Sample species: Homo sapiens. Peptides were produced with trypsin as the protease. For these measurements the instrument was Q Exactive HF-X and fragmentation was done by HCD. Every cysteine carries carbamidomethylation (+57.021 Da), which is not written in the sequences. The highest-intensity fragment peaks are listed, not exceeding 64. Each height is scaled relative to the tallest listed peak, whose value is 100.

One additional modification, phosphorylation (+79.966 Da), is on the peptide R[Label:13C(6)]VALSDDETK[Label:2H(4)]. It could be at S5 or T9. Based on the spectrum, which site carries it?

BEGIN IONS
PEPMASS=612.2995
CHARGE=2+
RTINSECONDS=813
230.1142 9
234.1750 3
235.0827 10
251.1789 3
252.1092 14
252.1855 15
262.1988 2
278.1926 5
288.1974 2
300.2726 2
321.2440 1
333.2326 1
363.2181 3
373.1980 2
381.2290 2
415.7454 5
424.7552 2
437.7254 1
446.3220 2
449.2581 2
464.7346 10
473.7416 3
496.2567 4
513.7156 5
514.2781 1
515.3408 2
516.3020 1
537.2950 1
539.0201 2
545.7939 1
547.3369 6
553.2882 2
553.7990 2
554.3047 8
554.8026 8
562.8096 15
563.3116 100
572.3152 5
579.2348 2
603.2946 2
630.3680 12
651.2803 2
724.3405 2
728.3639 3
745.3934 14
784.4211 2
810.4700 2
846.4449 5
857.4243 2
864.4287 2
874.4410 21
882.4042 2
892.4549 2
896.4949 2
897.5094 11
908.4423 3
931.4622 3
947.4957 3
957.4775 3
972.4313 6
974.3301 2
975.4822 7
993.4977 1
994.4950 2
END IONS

A fit to y2 at 252.1855, y4 at 496.2567 and b8 at 972.4313 is obtained with S5 and not with T9. Modification site S5, peptide R[Label:13C(6)]VALS[Phospho]DDETK[Label:2H(4)].

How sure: secure, 99%
Peak identities:
234.18,y2-H2O
252.19,y2
262.20,b2
333.23,b3
363.22,y3-H2O
373.20,b7-H3PO4^2
381.23,y3
437.73,b8-H3PO4^2
446.32,b4
496.26,y4
515.34,b5-H3PO4
563.31,precursor-H3PO4^2
603.29,precursor-H2O^2
630.37,b6-H3PO4
745.39,b7-H3PO4
864.43,y8-H3PO4
874.44,b8-H3PO4
972.43,b8
975.48,b9-H3PO4